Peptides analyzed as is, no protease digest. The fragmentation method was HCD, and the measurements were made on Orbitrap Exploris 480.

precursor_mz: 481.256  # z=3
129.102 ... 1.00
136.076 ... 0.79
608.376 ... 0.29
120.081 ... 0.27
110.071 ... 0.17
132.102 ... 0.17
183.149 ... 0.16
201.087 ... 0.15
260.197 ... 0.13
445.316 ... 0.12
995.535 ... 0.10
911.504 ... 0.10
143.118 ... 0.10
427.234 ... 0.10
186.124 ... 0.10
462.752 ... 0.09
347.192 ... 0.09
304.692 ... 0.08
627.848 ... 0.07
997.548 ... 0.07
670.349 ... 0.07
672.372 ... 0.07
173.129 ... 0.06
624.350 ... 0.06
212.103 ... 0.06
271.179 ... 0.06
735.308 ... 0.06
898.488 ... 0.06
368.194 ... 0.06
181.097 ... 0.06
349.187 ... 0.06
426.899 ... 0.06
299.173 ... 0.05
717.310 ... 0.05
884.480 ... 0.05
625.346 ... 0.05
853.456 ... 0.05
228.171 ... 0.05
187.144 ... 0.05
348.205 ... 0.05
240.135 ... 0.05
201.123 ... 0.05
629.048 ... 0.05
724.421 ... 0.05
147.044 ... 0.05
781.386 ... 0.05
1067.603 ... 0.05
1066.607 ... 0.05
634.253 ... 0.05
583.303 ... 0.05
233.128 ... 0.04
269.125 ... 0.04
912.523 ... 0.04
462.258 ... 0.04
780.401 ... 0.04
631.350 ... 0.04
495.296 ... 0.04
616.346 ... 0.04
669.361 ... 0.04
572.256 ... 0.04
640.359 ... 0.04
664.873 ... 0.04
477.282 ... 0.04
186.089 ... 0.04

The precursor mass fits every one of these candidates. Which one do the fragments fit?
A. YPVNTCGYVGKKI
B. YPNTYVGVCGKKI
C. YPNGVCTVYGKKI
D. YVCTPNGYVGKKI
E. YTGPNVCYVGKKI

Candidate C.

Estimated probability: 99%
Labelled peaks:
132.102	y1 +I
260.197	y2 +K
445.316	y4 +GK
608.376	y5 +Y
304.692	y5 2+
911.504	y8 +CTV
426.899	y12 3+
735.308	b7
717.310	b7-H2O
233.128	a2
269.125	internal-PNG
349.187	internal-YGK
368.194	internal-PNGV
477.282	internal-YGKK
136.076	immonium Y